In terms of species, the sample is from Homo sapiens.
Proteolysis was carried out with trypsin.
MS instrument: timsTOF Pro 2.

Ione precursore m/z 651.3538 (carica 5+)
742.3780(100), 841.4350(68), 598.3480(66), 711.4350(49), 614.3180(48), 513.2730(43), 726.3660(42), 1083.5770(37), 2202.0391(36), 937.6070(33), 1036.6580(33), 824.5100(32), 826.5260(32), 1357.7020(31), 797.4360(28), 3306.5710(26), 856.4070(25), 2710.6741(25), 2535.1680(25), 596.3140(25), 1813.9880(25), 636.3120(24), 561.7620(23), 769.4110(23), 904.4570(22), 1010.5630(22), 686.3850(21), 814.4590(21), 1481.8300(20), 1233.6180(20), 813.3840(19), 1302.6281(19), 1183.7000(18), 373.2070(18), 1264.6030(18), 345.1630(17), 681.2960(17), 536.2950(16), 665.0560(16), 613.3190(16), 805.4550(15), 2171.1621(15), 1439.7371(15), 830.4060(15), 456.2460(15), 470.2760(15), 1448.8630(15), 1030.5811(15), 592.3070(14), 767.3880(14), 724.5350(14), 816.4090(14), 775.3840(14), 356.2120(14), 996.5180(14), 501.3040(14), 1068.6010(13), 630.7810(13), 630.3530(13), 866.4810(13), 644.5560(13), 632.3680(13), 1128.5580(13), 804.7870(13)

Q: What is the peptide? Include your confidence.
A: RVAEGTQVLELPFKGDDITM[Oxidation]VLILPKPEK
Confidence: 0.90

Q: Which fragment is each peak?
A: 373.2070 = y3, 456.2460 = b4, 501.3040 = y4, 513.2730 = b5, 596.3140 = b6-H2O, 598.3480 = y5, 614.3180 = b6, 686.3850 = y18(3+), 711.4350 = y6, 742.3780 = b7, 804.7870 = y21(3+), 805.4550 = y14-H2O(2+), 814.4590 = y14(2+), 824.5100 = y7, 841.4350 = b8, 937.6070 = y8, 1036.6580 = y9, 1083.5770 = b10, 1183.7000 = y10, 1448.8630 = y13-CH4SO